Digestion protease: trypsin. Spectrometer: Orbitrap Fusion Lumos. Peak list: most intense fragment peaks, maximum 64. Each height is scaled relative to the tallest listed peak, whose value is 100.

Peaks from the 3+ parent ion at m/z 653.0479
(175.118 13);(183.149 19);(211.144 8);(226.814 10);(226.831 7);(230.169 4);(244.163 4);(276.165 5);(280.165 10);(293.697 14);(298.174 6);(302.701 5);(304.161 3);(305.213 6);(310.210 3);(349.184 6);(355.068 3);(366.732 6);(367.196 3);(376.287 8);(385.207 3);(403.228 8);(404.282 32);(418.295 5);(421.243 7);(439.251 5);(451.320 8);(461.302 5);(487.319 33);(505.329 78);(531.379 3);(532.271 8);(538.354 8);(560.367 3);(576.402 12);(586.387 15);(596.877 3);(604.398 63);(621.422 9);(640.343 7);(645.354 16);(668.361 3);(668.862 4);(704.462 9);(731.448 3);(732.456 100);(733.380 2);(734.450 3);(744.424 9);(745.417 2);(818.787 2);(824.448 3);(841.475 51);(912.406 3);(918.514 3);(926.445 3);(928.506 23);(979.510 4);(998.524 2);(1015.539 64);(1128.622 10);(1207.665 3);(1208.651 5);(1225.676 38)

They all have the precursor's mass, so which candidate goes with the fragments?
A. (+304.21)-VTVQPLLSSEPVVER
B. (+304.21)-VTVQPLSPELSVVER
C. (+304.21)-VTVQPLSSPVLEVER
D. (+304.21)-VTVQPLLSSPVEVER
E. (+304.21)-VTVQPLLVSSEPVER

C, sequence (+304.21)-VTVQPLSSPVLEVER.

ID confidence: secure
Explained peaks:
- y1, 175.12
- int. PL-28, 183.15
- int. PL, 211.14
- int. PLS-18, 280.17
- int. PLS, 298.17
- y2, 304.16
- intact tag, 305.21
- int. PVL, 310.21
- a1, 376.29
- int. PLSS, 385.21
- y3, 403.23
- b1, 404.28
- y7(2+), 421.24
- int. PVLE, 439.25
- b2-18, 487.32
- b2, 505.33
- y4, 532.27
- a3, 576.40
- b3-18, 586.39
- b3, 604.40
- y5, 645.35
- y12-18(2+), 668.36
- y12-17(2+), 668.86
- a4, 704.46
- b4, 732.46
- y6, 744.42
- y7-17, 824.45
- y7, 841.48
- y8, 928.51
- y9, 1015.54
- y10, 1128.62
- y11-18, 1207.67
- y11-17, 1208.65
- y11, 1225.68